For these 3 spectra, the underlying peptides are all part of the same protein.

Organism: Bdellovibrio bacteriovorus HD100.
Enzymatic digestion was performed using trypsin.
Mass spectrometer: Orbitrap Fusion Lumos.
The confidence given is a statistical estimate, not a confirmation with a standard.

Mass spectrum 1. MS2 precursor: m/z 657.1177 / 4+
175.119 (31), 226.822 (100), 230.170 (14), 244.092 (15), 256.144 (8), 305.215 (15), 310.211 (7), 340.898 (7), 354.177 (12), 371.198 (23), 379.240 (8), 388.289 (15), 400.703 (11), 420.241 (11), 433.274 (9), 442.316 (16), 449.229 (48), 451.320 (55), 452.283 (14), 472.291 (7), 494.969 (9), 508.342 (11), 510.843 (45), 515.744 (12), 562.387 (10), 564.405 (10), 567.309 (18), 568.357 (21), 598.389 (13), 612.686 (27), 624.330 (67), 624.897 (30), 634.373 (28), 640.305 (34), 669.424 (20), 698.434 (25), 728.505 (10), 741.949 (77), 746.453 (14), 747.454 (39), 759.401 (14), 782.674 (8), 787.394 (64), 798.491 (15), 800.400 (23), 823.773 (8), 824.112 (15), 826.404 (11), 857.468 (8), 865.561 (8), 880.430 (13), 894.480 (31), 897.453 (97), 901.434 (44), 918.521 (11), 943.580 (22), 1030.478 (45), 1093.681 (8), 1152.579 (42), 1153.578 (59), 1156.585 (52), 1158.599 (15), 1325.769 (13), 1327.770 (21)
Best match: (+304.21)-FDGYNEISFLDHK(+304.21)K(+304.21)
P(correct): 99%
Ions assigned: {"y7^2": 741.949, "b3": 624.330, "b4": 787.394, "y1": 451.320, "b6": 1030.478, "y3^2": 510.843, "b5": 901.434, "y5^2": 624.897, "y6^2": 698.434, "y4^2": 568.357, "b2": 567.309, "y2^2": 442.316, "tag ion": 305.215, "y8^2": 798.491, "a4": 759.401, "b1": 452.283, "y7^3": 494.969, "y4^3": 379.240, "y3^3": 340.898}
Looks chimeric with: (+304.21)-ESILLTIPPGSQAGQR, 3+, precursor 657.71. Ions: y1 175.119, b3 634.373, b4 747.454, y8 800.400, y9 897.453

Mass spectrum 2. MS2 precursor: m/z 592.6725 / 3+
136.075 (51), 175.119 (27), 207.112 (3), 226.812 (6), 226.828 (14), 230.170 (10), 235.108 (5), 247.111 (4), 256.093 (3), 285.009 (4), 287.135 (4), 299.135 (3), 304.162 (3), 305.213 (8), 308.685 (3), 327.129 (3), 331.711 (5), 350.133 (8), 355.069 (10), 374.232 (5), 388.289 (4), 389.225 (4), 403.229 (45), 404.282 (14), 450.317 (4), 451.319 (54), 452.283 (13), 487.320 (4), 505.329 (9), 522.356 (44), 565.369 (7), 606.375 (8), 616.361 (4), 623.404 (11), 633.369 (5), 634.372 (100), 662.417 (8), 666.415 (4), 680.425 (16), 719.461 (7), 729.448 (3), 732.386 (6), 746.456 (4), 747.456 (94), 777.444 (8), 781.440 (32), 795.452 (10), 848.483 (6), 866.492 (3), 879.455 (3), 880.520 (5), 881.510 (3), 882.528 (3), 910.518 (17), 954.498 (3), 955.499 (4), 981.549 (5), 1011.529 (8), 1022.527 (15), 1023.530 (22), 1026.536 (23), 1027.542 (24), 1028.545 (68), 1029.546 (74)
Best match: (+304.21)-VTEIYADGTAK(+304.21)
P(correct): 99%
Ions assigned: {"b3": 634.372, "b4": 747.456, "y7": 1029.546, "y1": 451.319, "imm(Y)": 136.075, "y2": 522.356, "b5": 910.518, "y4": 680.425, "b1": 404.282, "y3": 623.404, "y5": 795.452, "b2": 505.329, "y4-H2O": 662.417, "YAD internal": 350.133, "tag ion": 305.213, "y5-H2O": 777.444, "a3": 606.375, "a4": 719.461, "y6-H2O": 848.483, "b6": 981.549, "y4-H2O^2": 331.711, "YA internal": 235.108, "b2-H2O": 487.320, "b3-H2O": 616.361, "y5-H2O^2": 389.225, "YA-CO internal": 207.112, "y6": 866.492, "a5": 882.528, "b4-H2O": 729.448}

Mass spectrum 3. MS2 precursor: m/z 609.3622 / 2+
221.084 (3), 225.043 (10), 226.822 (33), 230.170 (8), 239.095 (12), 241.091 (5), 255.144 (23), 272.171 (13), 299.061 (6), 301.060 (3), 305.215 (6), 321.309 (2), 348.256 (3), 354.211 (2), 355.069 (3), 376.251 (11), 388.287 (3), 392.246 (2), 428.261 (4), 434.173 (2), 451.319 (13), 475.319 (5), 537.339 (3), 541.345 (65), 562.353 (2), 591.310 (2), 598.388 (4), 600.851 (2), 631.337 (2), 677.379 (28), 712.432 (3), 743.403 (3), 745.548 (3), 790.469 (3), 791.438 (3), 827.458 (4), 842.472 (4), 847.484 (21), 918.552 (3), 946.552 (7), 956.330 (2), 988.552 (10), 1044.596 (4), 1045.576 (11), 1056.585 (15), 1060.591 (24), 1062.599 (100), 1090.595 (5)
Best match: (+304.21)-AVSDLGVPR
P(correct): 99%
Ions assigned: {"y5": 541.345, "b4": 677.379, "y2-NH3": 255.144, "b6": 847.484, "y2": 272.171, "b1": 376.251, "b7": 946.552, "tag ion": 305.215, "b2": 475.319, "y4": 428.261, "y8": 842.472, "b5": 790.469, "a1": 348.256, "a7": 918.552, "y7": 743.403, "b3": 562.353, "y3-NH3": 354.211, "parent-NH3^2": 600.851}

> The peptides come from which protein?
Bdellovibrio beta-sandwich domain-containing protein (Bd1045, Q6MP23).

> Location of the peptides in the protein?
AVSDLGVPR (170-178), FDGYNEISFLDHKK (349-362), VTEIYADGTAK (392-402).

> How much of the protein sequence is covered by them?
Sequence coverage: 34/514 residues, 7%.